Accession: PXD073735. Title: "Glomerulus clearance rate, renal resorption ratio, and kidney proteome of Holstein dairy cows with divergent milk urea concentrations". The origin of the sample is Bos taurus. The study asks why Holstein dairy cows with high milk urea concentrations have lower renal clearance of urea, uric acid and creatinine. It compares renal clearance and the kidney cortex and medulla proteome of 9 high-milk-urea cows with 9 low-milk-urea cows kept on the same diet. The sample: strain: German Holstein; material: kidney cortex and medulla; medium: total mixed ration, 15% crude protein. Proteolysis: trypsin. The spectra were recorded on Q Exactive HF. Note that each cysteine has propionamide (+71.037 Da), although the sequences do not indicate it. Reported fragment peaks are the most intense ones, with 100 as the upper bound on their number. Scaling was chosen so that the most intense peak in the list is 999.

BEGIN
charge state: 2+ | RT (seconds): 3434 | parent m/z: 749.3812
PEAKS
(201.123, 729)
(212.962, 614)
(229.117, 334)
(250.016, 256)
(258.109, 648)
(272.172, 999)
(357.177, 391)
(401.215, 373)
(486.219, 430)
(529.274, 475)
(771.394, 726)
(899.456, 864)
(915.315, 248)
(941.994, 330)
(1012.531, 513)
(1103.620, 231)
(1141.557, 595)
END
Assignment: DLQELQELQEPR
Conf.: 99%
Modifications: none | Calculated monoisotopic mass: 1496.7471 Da | Matched intensity: 74% | Organism: Bos taurus | Observed mass: 1496.748 Da
Peak assignments:
a2	201.123
b2	229.117
internal-QE	258.109
y2	272.172
b3	357.177
y3	401.215
b4	486.219
y4	529.274
y6	771.394
y7	899.456
y8	1012.531